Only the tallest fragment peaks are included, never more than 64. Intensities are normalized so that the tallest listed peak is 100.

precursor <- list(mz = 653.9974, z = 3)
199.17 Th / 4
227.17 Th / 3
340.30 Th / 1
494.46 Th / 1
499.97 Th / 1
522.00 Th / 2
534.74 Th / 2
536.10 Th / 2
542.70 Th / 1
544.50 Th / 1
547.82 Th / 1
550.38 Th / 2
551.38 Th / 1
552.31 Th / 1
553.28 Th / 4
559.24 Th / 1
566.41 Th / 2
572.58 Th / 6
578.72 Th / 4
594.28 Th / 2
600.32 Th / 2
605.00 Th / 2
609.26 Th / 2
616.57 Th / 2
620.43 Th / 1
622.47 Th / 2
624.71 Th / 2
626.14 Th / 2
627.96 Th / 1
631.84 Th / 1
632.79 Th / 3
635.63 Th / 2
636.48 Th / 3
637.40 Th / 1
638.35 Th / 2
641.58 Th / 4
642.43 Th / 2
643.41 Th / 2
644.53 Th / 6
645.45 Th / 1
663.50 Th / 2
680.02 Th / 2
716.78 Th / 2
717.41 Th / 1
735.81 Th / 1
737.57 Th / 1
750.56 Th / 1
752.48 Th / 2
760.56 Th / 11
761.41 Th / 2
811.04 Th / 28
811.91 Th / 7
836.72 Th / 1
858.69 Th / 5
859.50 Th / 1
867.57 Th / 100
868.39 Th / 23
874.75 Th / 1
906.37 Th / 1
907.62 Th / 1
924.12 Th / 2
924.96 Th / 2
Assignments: y12^2 at 716.78, y13^2 +S at 760.56, y14^2 +T at 811.04, y15^2 +I at 867.57, y16^2 +I at 924.12, b2 +LI at 227.17
Top hit: LIITSEEGEAIEMM[+15.9949]IHK, likely; LIITSEEGEAIEM[+15.9949]MIHK, long shot
Positional isomers that this scan does not fully resolve.
Precursor neutral mass: 1958.970 Da

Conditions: The study covers Bathymodiolus thermophilus and Bathymodiolus azoricus. Digestion enzyme: trypsin. The fragment scans are low resolution (about ±0.5 m/z).